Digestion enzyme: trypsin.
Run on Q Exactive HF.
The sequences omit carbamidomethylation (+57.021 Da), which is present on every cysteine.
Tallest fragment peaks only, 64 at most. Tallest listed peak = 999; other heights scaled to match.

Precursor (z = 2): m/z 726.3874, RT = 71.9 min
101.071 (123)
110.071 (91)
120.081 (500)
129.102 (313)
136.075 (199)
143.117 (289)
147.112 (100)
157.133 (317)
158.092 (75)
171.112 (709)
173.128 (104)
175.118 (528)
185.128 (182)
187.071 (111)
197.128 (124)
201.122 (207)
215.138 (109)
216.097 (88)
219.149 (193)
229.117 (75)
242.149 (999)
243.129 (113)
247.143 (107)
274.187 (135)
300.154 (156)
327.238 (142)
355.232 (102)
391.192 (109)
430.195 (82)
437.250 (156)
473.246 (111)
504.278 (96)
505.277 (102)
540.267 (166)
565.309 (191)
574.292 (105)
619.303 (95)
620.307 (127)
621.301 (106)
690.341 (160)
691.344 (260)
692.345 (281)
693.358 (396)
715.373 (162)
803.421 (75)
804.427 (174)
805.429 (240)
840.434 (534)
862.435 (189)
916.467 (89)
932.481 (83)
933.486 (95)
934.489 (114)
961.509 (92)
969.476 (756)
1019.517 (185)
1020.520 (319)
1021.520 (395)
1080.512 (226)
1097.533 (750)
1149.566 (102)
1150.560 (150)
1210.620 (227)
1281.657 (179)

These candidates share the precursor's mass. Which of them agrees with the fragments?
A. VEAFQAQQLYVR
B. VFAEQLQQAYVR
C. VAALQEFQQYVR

The answer is C, VAALQEFQQYVR. The b and y ions that match come to 5 for A, 4 for B and 12 for C.

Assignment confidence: high, 99%
Identified fragments: immonium Q = 101.071, immonium F = 120.081, immonium Y = 136.075, a2 = 143.117, internal AL-CO = 157.133, y1-NH3 = 158.092, b2 = 171.112, y1 = 175.118, internal AL = 185.128, b3 = 242.149, y2 = 274.187, a4 = 327.238, b4 = 355.232, y3 = 437.250, y8-H2O 2+ = 540.267, y4 = 565.309, y6 = 840.434, y7 = 969.476, y8-NH3 = 1080.512, y8 = 1097.533, y9 = 1210.620, y10 = 1281.657